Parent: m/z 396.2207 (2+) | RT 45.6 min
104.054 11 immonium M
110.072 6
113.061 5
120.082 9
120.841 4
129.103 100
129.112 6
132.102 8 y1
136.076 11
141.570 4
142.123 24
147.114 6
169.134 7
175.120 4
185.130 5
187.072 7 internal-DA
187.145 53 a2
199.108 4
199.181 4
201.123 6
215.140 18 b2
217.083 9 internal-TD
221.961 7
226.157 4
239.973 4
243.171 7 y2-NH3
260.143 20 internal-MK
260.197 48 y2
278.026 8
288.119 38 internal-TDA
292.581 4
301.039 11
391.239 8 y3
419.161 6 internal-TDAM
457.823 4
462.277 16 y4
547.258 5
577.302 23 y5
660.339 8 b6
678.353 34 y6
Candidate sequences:
  ITDAMKL	0.99
PTMs: none; Matched intensity: 55%; Backbone bonds with an ion: 6 of 6; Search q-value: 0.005; Precursor neutral mass: 790.427 Da; Termini: one end was not made by the enzyme

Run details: The biological material was derived from Marchantia polymorpha. Enzymatic digestion was performed using trypsin. Fragmentation: HCD; instrument: Q Exactive.